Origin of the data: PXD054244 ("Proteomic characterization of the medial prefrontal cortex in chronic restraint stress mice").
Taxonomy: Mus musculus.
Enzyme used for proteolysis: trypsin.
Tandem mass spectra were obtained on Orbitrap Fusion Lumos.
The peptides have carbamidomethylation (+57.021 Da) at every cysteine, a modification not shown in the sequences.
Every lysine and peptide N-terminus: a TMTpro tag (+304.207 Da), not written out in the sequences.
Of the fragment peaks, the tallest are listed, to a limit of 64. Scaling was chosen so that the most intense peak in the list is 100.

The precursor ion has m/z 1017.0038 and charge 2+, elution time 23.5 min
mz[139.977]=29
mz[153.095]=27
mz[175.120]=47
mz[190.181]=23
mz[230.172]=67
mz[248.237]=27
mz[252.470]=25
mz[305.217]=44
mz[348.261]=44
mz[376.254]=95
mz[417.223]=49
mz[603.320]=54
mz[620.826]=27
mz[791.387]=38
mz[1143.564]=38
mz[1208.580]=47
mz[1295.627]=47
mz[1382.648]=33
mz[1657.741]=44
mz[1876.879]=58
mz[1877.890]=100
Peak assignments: 175.120 = y1 +R; 417.223 = y4 +GQG; 603.320 = y6 +SV; 791.387 = y8 +GM; 1208.580 = y13; 1295.627 = y14 +S; 1382.648 = y15 +S; 1657.741 = y18 +TSS; 376.254 = b1 +A; 1143.564 = b10; 348.261 = a1; 305.217 = tag ion
Likeliest peptide: ATSSSSSSSGVGMSVGQGR 90%
Mods: only the fixed ones | Molecular formula: C73[13C]7H138N24[15N]2O33S | Calculated mass: 2031.9816 Da | Precursor error: +5.6 ppm | Explained intensity: 60% | Backbone bonds with an ion: 9 of 18 | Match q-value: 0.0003 | Protein match: Lamin-B2 (Lmnb2, P21619) | Order not fixed by the main ion series: T2-S4, S7-G10, G12-M13, S14-V15, G16-G18